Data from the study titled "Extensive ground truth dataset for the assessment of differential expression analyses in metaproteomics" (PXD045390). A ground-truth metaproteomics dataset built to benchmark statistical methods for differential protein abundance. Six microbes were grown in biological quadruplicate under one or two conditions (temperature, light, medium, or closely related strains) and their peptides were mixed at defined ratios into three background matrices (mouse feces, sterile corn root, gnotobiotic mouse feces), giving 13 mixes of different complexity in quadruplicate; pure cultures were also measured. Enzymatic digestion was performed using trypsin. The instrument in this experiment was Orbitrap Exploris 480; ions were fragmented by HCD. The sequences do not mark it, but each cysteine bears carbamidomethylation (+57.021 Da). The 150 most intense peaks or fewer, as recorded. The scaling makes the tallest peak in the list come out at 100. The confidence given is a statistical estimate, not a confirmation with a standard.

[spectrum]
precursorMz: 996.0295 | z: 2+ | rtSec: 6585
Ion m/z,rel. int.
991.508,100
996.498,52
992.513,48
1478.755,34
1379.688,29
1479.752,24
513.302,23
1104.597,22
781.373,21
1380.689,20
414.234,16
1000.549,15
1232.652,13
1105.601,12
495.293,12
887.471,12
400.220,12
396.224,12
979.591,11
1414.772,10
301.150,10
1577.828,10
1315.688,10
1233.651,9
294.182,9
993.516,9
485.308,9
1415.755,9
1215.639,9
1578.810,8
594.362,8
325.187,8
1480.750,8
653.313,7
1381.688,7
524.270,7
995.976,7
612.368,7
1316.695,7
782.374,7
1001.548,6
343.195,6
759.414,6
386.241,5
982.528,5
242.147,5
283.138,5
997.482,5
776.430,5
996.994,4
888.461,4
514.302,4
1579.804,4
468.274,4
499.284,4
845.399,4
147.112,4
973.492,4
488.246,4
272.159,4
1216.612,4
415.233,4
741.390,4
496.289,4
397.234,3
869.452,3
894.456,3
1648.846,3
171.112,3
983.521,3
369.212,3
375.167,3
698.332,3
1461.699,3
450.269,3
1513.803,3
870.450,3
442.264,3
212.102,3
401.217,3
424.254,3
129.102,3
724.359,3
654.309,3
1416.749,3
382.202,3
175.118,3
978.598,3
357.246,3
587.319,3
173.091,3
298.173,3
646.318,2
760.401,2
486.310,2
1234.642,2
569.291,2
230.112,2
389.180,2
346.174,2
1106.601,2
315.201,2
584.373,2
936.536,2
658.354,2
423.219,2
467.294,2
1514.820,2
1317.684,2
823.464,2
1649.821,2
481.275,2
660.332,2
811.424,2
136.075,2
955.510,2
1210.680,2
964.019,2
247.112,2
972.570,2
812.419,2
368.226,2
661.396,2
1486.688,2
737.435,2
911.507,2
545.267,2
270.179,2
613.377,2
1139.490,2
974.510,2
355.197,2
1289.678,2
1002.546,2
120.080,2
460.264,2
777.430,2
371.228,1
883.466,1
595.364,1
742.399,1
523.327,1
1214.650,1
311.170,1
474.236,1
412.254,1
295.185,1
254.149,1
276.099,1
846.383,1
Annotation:
147.112	y1
294.182	y2
423.219	y3
524.270	y4
653.313	y5
724.359	y6
781.373	y7
894.456	y8
991.508	y9
1104.597	y10
1232.652	y11
1379.688	y12
1478.755	y13
1577.828	y14
1648.846	y15
171.112	b2
242.147	b3
343.195	b4
414.234	b5
513.302	b6
612.368	b7
759.414	b8
887.471	b9
1000.549	b10
1210.680	b12
129.102	y1-H2O
973.492	y9-H2O
1214.650	y11-H2O
1215.639	y11-NH3
1315.688	y12-CH4SO
1461.699	y13-NH3
325.187	b4-H2O
396.224	b5-H2O
495.293	b6-H2O
594.362	b7-H2O
741.390	b8-H2O
823.464	b9-CH4SO
869.452	b9-H2O
982.528	b10-H2O
315.201	a4
386.241	a5
485.308	a6
584.373	a7
173.091	internal-AT
212.102	internal-GAT-H2O
230.112	internal-GAT
247.112	internal-VM[Oxidation]
254.149	internal-TAV-H2O
270.179	internal-AVV
272.159	internal-TAV
276.099	internal-M[Oxidation]Q
301.150	internal-GATA
371.228	internal-TAVV
375.167	internal-VM[Oxidation]Q
474.236	internal-VVM[Oxidation]Q
569.291	internal-PIGAET
120.080	imm(F)
295.185	y2 M+1
415.233	b5 M+1
486.310	a6 M+1
514.302	b6 M+1
595.364	b7-H2O M+1
613.377	b7 M+1
742.399	b8-H2O M+1
782.374	y7 M+1
870.450	b9-H2O M+1
992.513	y9 M+1
993.516	y9 M+2
1001.548	b10 M+1
1002.546	b10 M+2
1105.601	y10 M+1
1106.601	y10 M+2
1233.651	y11 M+1
1316.695	y12-CH4SO M+1
1380.689	y12 M+1
1381.688	y12 M+2
1479.752	y13 M+1
1480.750	y13 M+2
Putative IDs:
1. LGATAVVM[Oxidation]QLPIGAETEFK (0.99)
Modifications: oxidation on M8; Formula: C89H147N21O28S; Precursor error: -0.0 ppm; Explained intensity: 71%; Residues whose order the peaks leave open: L1-G2